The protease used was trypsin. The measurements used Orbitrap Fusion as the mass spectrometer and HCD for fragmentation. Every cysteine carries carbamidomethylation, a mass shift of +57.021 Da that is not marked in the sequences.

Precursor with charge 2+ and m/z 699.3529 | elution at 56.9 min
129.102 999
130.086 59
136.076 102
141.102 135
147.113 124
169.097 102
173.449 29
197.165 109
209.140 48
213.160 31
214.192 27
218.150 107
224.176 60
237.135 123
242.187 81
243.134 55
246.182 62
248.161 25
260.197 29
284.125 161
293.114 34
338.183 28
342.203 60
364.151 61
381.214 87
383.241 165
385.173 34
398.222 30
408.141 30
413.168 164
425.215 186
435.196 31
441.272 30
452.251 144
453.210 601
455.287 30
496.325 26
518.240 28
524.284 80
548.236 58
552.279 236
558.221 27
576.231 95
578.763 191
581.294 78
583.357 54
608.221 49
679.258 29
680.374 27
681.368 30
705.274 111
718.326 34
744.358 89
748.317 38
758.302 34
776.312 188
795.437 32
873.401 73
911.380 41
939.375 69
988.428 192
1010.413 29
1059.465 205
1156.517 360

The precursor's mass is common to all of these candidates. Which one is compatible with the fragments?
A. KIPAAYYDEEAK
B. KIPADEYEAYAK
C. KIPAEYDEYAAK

Answer: B

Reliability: 99%
Peak assignments:
| m/z | ion |
|---|---|
| 129.102 | y1-18 |
| 1156.517 | y10 |
| 1059.465 | y9 |
| 988.428 | y8 |
| 578.763 | y10(2+) |
| 413.168 | int(PADE) |
| 284.125 | int(PAD) |
| 452.251 | y4 |
| 147.113 | y1 |
| 705.274 | int(PADEYE) |
| 218.150 | y2 |
| 136.076 | Imm-Y |
| 576.231 | int(PADEY) |
| 744.358 | y6 |
| 381.214 | y3 |
| 242.187 | b2 |
| 581.294 | y5 |
| 873.401 | y7 |
| 364.151 | int(YEA) |
| 224.176 | b2-18 |
| 130.086 | y1-17 |
| 408.141 | int(DEY) |
| 214.192 | a2 |